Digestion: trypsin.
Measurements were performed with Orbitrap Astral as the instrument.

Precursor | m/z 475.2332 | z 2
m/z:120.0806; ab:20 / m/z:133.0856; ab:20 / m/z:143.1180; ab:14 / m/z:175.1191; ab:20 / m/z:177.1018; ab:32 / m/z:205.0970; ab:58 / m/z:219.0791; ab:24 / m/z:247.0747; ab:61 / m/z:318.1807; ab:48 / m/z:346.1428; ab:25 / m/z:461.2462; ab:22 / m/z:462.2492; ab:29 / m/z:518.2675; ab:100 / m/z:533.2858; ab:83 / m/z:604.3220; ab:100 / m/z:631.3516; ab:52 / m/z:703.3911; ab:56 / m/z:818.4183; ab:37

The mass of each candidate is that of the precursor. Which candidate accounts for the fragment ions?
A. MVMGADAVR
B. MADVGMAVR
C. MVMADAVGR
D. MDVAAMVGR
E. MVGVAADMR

Selected: D, MDVAAMVGR. b and y ion matches: 2 for A, 3 for B, 2 for C, 8 for D and 2 for E.

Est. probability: 0.99
Explained peaks: 175.1191 = y1; 219.0791 = a2; 247.0747 = b2; 346.1428 = b3; 462.2492 = y4; 533.2858 = y5; 604.3220 = y6; 703.3911 = y7; 818.4183 = y8